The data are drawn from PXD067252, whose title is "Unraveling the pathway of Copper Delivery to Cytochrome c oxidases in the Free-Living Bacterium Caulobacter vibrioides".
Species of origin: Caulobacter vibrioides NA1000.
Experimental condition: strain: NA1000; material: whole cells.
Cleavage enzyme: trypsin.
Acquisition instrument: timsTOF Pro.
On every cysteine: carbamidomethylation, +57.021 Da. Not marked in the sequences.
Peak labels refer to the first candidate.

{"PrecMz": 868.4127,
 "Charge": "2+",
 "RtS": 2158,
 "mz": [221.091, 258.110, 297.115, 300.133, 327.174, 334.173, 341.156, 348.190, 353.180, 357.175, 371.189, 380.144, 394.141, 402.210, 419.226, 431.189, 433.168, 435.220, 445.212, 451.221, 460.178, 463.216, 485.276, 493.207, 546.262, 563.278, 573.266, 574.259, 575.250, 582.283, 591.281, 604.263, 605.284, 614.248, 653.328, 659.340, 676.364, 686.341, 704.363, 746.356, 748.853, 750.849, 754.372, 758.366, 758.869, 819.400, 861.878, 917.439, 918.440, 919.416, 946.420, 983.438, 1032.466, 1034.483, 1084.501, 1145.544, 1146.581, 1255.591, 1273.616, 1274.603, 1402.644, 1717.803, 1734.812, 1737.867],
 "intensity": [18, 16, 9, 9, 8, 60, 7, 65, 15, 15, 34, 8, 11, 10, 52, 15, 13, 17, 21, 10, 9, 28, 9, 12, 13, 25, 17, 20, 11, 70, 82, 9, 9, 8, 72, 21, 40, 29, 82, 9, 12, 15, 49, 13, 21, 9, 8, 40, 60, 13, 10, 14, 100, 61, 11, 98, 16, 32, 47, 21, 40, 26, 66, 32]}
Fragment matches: 221.09: b2 | 258.11: EQ internal | 334.17: b3 | 348.19: y3 | 357.18: QID internal | 380.14: DYT internal | 419.23: y4 | 445.21: b4-H2O | 463.22: b4 | 573.27: b5-H2O | 574.26: b5-NH3 | 582.28: y5 | 591.28: b5 | 653.33: y6 | 676.36: a6 | 686.34: b6-H2O | 704.36: b6 | 754.37: y7 | 758.37: y13++ | 758.87: y13++ M+1 | 819.40: b7 | 917.44: y8 | 1032.47: y9 | 1145.54: y10 | 1255.59: y11-H2O | 1273.62: y11 | 1402.64: y12
Peptide call: GYLEQIDYTAYASNK - 99%
Mass error: +0.4 ppm | Bond coverage: 11 of 14 | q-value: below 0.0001 | Protein: Uncharacterized protein (CCNA_02105, A0A0H3CB42) | Taxon: Caulobacter vibrioides